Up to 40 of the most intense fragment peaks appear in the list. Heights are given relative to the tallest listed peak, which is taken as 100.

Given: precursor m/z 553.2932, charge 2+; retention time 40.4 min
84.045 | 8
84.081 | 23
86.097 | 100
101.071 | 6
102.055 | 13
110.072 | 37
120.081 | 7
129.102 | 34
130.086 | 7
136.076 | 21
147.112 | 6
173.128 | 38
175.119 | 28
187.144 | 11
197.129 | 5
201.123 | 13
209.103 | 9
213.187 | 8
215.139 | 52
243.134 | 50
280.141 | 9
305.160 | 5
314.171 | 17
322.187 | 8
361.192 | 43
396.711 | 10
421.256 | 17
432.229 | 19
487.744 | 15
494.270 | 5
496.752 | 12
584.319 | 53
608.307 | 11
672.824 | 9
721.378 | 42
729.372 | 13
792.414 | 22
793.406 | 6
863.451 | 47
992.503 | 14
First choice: LEAAHYVFR
Match confidence: very high
Modifications: none
Chemical formula: C52H76N14O13
Error: +0.2 ppm
Share of listed intensity explained: 77%
Bond coverage: 8 of 8
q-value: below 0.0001
Taxon: Dreissena polymorpha
Neutral mass: 1104.572 Da
Stretches of unproven order: none
Fragment ions:
y1 175.119
y2 322.187
y3 421.256
y4 584.319
y5 721.378
y5^2 361.192
y6 792.414
y6^2 396.711
y7 863.451
y7^2 432.229
y8 992.503
y8^2 496.752
b2 243.134
b3 314.171
y2-NH3 305.160
y8-H2O^2 487.744
a2 215.139
int. AH 209.103
int. AAH 280.141
immonium E-H2O 84.045
immonium L/I 86.097
immonium E 102.055
immonium H 110.072
immonium F 120.081
immonium Y 136.076

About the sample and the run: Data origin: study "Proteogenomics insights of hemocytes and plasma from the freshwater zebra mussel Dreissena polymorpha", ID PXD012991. Material from Dreissena polymorpha was analysed. enzyme=trypsin. The peptides were measured on Q Exactive.